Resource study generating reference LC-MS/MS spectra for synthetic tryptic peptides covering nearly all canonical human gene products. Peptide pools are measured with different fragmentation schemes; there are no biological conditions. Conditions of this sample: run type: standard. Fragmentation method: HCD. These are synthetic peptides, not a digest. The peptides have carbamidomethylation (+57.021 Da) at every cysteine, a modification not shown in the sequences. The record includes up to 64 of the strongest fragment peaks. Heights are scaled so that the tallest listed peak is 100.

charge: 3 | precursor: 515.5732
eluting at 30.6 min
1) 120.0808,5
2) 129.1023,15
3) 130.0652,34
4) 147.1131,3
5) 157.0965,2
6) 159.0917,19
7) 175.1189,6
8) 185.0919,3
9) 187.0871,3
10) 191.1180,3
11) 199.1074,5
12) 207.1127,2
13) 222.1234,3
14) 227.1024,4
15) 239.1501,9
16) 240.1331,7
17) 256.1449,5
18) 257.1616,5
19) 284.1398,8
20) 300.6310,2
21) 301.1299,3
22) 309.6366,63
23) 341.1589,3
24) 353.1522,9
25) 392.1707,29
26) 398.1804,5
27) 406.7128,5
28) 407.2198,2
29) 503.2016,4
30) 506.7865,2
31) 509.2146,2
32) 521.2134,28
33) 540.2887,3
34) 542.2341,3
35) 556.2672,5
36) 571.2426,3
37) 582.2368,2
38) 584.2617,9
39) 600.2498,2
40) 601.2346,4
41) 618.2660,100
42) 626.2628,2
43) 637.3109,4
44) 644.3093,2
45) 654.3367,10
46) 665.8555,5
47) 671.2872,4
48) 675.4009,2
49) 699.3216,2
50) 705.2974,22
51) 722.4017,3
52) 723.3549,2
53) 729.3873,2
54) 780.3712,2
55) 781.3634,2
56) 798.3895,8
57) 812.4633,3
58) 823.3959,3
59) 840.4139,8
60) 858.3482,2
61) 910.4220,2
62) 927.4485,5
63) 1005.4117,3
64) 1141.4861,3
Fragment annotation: 618.2660 [y5], 309.6366 [y5++], 392.1707 [y3], 521.2134 [y4], 705.2974 [y6], 159.0917 [imm W], 654.3367 [b6], 584.2617 [int(PWGGW)], 353.1522 [y6++], 239.1501 [b2-H2O], 284.1398 [int(PW)], 840.4139 [b7], 240.1331 [b2-NH3], 175.1189 [y1], 256.1449 [int(PW-CO)], 398.1804 [int(PWGG)], 927.4485 [b8], 120.0808 [b2-H2O++], 257.1616 [b2], 199.1074 [int(PE-CO)], 637.3109 [b6-NH3], 503.2016 [y4-H2O], 227.1024 [int(PE)], 601.2346 [y5-NH3], 341.1589 [int(PWG)], 823.3959 [b7-NH3], 301.1299 [int(WGG)], 1005.4117 [y9], 185.0919 [int(SP)], 540.2887 [b4], 300.6310 [y5-H2O++], 157.0965 [int(SP-CO)], 600.2498 [y5-H2O], 910.4220 [b8-NH3]
Ranked matches:
- KQPWGGWSPEGCR: confident
Backbone bonds with an ion: 8 of 12
Order taken from the database: K1-Q2, P3-W4, G11-C12